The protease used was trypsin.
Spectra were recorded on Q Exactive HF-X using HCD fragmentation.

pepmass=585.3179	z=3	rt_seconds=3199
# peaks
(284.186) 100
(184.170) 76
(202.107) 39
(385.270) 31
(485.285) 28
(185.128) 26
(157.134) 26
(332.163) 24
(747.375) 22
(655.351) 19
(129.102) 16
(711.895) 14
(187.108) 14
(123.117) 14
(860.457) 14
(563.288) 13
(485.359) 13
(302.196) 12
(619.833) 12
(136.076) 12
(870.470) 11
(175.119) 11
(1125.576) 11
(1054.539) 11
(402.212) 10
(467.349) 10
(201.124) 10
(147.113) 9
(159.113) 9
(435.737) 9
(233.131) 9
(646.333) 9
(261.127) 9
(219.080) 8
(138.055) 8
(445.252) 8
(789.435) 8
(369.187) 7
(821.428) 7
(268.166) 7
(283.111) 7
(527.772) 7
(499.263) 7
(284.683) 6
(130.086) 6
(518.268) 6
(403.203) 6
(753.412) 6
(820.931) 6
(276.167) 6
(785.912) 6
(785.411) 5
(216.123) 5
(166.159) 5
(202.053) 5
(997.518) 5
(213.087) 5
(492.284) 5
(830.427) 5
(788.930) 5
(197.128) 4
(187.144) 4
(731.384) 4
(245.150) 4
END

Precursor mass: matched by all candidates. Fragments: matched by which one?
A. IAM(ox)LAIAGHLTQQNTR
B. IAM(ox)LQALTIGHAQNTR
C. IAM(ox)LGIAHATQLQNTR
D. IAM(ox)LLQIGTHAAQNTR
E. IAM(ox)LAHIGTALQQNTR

Option A. Matched fragment ions of the b and y series: 20 for A, 12 for B, 11 for C, 10 for D and 12 for E.

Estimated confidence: 0.99
What each peak is: b2 185.128; a2 157.134; b3 332.163; y6 747.375; y12++ 655.351; y13++ 711.895; y7 860.457; y10++ 563.288; y11++ 619.833; y1 175.119; y10 1125.576; y9 1054.539; y5 646.333; b4 445.252; y15-CH4SO++ iso1 789.435; y15++ iso1 821.428; b3-CH4SO 268.166; y9++ 527.772; y8++ 499.263; y4 518.268; internal AM(ox)LA 403.203; y14-CH4SO++ 753.412; y15++ 820.931; y2 276.167; y14++ iso1 785.912; y14++ 785.411; y8 997.518; y15-CH4SO++ 788.930; b14-NH3++ 731.384